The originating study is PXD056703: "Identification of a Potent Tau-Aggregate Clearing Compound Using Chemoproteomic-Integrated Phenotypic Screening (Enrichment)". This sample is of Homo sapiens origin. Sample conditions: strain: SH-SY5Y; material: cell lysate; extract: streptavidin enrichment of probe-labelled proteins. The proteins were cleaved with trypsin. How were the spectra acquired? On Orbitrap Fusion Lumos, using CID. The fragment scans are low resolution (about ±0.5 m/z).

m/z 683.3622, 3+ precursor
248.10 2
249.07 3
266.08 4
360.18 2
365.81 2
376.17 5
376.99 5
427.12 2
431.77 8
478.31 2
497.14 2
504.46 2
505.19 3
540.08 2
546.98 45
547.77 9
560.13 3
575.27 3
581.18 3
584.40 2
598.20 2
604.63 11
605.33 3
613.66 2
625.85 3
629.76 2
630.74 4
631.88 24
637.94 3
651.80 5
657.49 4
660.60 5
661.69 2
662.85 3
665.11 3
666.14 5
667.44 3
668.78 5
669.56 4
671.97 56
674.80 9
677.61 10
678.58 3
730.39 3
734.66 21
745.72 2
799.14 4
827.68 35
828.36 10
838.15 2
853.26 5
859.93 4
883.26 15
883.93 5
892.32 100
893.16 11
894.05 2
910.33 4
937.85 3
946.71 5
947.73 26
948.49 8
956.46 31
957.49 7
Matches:
#1 HQEGEIFDTEK(tmt)EK(tmt) (99%)
Chemical formula: C84[13C]8H144N20[15N]2O30 | Calculated monoisotopic mass: 2047.0628 Da | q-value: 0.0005 | Protein match: Large ribosomal subunit protein eL6 (RPL6, Q02878) | Location: 227-239 | Order not shown by the fragments: H1-Q2, I6-F7, T9-K11
Peaks accounted for:
248.10 2 b2-H2O
249.07 3 unassigned
266.08 4 b2
360.18 2 unassigned
365.81 2 unassigned
376.17 5 y1
376.99 5 unassigned
427.12 2 unassigned
431.77 8 unassigned
478.31 2 unassigned
497.14 2 unassigned
504.46 2 unassigned
505.19 3 y2
540.08 2 unassigned
546.98 45 y5++
547.77 9 unassigned
560.13 3 unassigned
575.27 3 unassigned
581.18 3 b5
584.40 2 unassigned
598.20 2 unassigned
604.63 11 y6++
605.33 3 unassigned
613.66 2 unassigned
625.85 3 unassigned
629.76 2 unassigned
630.74 4 unassigned
631.88 24 y12-H2O+++
637.94 3 unassigned
651.80 5 unassigned
657.49 4 unassigned
660.60 5 unassigned
661.69 2 unassigned
662.85 3 unassigned
665.11 3 unassigned
666.14 5 unassigned
667.44 3 unassigned
668.78 5 unassigned
669.56 4 unassigned
671.97 56 unassigned
674.80 9 unassigned
677.61 10 prec-H2O+++
678.58 3 unassigned
730.39 3 unassigned
734.66 21 y8++
745.72 2 unassigned
799.14 4 y9++
827.68 35 y10++
828.36 10 b12-NH3++ or b12-H2O++
838.15 2 unassigned
853.26 5 unassigned
859.93 4 unassigned
883.26 15 y11-H2O++
883.93 5 unassigned
892.32 100 y11++
893.16 11 unassigned
894.05 2 unassigned
910.33 4 unassigned
937.85 3 unassigned
946.71 5 unassigned
947.73 26 unassigned
948.49 8 unassigned
956.46 31 b8 or y12++
957.49 7 unassigned